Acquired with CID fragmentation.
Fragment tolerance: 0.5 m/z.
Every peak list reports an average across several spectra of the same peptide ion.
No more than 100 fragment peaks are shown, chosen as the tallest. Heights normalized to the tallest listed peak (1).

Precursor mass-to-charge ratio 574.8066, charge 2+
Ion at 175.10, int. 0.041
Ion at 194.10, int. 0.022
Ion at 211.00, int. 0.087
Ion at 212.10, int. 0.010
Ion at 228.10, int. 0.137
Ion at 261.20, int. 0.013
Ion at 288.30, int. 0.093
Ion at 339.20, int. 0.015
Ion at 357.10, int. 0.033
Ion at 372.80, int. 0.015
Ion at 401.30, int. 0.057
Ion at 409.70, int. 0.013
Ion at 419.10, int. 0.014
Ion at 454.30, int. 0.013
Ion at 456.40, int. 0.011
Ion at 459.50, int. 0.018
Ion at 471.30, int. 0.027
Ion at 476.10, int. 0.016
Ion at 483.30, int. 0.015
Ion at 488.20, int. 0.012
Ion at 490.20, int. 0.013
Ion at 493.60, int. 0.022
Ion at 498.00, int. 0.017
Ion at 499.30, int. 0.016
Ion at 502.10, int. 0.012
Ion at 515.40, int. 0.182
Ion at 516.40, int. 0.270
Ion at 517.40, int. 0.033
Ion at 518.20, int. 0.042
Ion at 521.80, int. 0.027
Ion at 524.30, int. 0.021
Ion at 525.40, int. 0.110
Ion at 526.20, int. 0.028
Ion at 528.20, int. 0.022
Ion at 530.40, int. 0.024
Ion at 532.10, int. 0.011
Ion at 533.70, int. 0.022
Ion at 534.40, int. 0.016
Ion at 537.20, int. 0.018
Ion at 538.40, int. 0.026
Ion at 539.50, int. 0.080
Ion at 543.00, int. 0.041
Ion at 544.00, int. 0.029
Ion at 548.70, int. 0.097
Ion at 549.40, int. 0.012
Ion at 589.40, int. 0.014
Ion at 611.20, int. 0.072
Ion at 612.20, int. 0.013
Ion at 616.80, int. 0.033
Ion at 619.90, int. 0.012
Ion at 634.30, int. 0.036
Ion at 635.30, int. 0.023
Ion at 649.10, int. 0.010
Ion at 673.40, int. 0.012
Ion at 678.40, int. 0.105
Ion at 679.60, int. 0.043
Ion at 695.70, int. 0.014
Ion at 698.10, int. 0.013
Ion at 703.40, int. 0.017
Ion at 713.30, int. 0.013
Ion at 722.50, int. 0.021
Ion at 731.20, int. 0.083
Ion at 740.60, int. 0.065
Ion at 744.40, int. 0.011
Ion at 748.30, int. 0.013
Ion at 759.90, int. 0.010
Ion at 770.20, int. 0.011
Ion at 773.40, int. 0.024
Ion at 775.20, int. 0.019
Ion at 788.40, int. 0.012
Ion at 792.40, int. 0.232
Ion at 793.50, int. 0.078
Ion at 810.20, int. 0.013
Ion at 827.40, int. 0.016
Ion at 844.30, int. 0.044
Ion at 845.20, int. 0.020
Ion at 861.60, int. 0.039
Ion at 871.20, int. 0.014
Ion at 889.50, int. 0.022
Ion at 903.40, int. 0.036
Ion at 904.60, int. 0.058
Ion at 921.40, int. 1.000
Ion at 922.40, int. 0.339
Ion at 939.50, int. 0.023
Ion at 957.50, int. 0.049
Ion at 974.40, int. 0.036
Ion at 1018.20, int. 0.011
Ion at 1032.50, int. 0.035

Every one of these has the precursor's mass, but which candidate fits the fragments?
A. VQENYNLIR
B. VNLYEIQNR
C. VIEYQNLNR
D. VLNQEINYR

Answer: A
Series b and y, matched ions: 15 for A, 5 for B, 4 for C and 3 for D.

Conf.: high
Ions assigned: {"175.10": "y1", "288.30": "y2", "401.30": "y3", "515.40": "y4", "678.40": "y5", "792.40": "y6", "921.40": "y7", "525.40": "y8(2+)", "228.10": "b2", "357.10": "b3", "471.30": "b4", "634.30": "b5", "974.40": "b8", "903.40": "y7-18", "1032.50": "y8-17", "516.40": "y8-18(2+)", "211.00": "b2-17", "731.20": "b6-17", "844.30": "b7-17", "957.50": "b8-17", "679.60": "y5 13C", "793.50": "y6 13C", "845.20": "b7-17 13C", "922.40": "y7 13C"}